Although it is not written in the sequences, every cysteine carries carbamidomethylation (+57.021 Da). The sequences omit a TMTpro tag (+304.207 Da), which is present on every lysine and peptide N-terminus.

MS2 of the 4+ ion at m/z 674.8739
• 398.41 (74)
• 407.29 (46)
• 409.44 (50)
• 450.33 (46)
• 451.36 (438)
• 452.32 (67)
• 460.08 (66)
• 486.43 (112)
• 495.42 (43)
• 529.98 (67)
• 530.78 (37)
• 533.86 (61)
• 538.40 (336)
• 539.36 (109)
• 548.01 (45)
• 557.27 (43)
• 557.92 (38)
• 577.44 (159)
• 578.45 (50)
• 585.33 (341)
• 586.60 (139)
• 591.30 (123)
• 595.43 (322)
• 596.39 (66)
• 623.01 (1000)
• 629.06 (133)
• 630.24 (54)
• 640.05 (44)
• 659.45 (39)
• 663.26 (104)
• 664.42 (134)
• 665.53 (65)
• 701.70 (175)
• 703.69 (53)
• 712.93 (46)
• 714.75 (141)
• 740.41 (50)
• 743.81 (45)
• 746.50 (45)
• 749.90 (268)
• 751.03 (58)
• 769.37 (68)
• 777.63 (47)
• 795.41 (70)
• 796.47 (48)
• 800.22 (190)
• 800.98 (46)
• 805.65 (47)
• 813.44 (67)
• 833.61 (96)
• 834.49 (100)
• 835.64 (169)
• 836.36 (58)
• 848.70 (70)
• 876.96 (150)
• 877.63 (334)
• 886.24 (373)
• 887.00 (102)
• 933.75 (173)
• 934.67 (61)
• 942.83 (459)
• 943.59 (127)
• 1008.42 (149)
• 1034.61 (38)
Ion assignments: y1 (451.36), y1 M+1 (452.32), y2 (538.40), y2 M+1 (539.36), y3-H2O (577.44), y3 (595.43), y3 M+1 (596.39), b3 (659.45), y4-H2O (664.42), y4-H2O M+1 (665.53), b9^2+ (714.75), y12^2+ (777.63), b11^2+ (800.22), y5 (813.44), b12^2+ (835.64), b13-H2O^2+ (876.96), b13^2+ (886.24), b14-H2O^2+ (933.75), b14^2+ (942.83), b15^2+ (1008.42)
Candidate sequences:
- LQIPEEEREAVATIMSGSK: 99%
Chemical formula: C104[13C]14H200N26[15N]4O38S | Matched intensity: 44% | Cleavages seen: 11 of 18 | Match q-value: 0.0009 | From protein: Protein regulator of cytokinesis 1 (PRC1, O43663) | Position in protein: 250-268 | Species: Homo sapiens | Neutral mass: 2695.466 Da | Order not fixed by the main ion series: L1-I3, P4-E7, R8-E9, A10-V11

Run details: Origin (species): Homo sapiens. Proteome integral solubility alteration (PISA) thermal stability assays were used to find proteins whose thermostability changes with calcium, across human cell lysate, yeast lysate and mouse mitochondria. In these runs, HEK293T lysates treated with EGTA, calcium, magnesium or calcium plus magnesium were heated over a 42-62 °C gradient, and the soluble fractions were TMTpro-multiplexed and fractionated. The sample: strain: HEK293T; material: cell lysate, soluble fraction after heating; treatment: thermal gradient 42-62 °C (PISA); fraction: 3. The digest was prepared with trypsin. How were the spectra acquired? On Orbitrap Eclipse, using CID. MS2 resolution: low (0.5 m/z tolerance).